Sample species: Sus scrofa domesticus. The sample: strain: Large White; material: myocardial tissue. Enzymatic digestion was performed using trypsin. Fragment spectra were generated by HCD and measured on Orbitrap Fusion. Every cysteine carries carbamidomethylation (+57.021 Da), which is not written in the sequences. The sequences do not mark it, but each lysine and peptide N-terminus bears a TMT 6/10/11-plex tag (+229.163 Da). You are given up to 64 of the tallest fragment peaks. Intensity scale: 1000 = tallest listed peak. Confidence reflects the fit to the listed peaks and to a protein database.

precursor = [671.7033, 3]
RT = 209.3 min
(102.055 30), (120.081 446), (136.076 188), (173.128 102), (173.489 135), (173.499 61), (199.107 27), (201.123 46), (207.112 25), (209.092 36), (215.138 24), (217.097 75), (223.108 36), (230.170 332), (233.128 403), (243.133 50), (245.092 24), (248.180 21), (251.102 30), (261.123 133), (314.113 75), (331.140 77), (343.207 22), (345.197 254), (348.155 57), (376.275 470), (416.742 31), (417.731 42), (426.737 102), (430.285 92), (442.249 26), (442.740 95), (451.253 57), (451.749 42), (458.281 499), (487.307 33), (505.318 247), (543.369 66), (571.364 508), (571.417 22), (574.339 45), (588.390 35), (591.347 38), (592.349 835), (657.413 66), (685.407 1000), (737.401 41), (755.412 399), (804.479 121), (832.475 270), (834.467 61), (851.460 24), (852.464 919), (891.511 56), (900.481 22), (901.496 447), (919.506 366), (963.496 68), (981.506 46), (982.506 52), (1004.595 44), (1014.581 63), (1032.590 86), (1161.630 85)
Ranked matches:
1. DLLNFSLEPYSEK	very high
Elemental formula: C87[13C]8H147N17[15N]2O28
Precursor error: +0.4 ppm
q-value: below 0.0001
From protein: Protein-glutamine gamma-glutamyltransferase 2 (TGM2, A0A0B8RZZ6)
Residues: 528-540
Neutral mass: 2012.088 Da
Order not shown by the fragments: none
Assignments: 102.06 (imm(E)) | 120.08 (imm(F)) | 136.08 (imm(Y)) | 173.13 (int SL-CO) | 201.12 (int SL) | 215.14 (int LE-CO) | 223.11 (int YS-CO) | 230.17 (cleaved tag) | 233.13 (int PY-CO) | 243.13 (int LE) | 251.10 (int YS) | 261.12 (int PY) | 345.20 (b_1) | 348.16 (int PYS) | 376.28 (y_1) | 417.73 (y_5-H2O 2+) | 426.74 (y_5 2+) | 430.29 (a_2) | 458.28 (b_2) | 487.31 (y_2-H2O) | 505.32 (y_2) | 543.37 (a_3) | 571.36 (b_3) | 574.34 (y_3-H2O) | 592.35 (y_3) | 657.41 (a_4) | 685.41 (b_4) | 737.40 (y_4-H2O) | 755.41 (y_4) | 804.48 (a_5) | 832.48 (b_5) | 852.46 (y_5) | 891.51 (a_6) | 901.50 (b_6-H2O) | 919.51 (b_6) | 963.50 (y_6-H2O) | 981.51 (y_6) | 982.51 (y_6 iso1) | 1004.60 (a_7) | 1014.58 (b_7-H2O) | 1032.59 (b_7) | 1161.63 (b_8)